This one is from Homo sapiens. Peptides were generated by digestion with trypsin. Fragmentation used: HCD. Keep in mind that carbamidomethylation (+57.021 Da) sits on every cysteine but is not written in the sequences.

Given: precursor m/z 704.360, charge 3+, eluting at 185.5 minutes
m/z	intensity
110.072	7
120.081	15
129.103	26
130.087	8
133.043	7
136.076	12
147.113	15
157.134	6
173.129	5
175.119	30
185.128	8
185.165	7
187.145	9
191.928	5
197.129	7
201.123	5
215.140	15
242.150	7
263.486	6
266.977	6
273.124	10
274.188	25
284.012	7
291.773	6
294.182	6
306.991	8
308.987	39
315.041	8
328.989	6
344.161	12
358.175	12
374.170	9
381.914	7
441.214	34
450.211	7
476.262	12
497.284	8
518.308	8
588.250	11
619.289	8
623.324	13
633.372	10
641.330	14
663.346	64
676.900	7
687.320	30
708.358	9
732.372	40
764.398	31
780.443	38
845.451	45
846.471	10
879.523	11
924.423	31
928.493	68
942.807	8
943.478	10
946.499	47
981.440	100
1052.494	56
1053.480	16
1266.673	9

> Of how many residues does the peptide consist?
Its length is 18 residues.

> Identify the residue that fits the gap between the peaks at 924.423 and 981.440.
Subtraction gives 57.017, which matches the residue mass of glycine (G) (57.021).

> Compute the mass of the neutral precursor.
The expression (m/z − 1.00728) × 3 evaluates to 2110.058 Da.

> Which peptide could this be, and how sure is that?
M[+15.9949]VRDTLLTLAGCTPYEVR 99%

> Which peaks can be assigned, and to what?
y1 at 175.119, y2 at 274.188, y5 at 663.346, y6 at 764.398, y7 at 924.423, y8 at 981.440, y9 at 1052.494, b5 at 619.289, b6 at 732.372, b7 at 845.451, b8 at 946.499, b6-NH3²⁺ at 358.175, b8-H2O at 928.493, internal LA-CO at 157.134, internal LA at 185.128, internal TL-CO at 187.145, internal TL-H2O at 197.129, internal TL at 215.140, internal LAG at 242.150, Imm-C(cam) at 133.043, Imm-Y at 136.076

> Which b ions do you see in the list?
b5, b6, b7 and b8.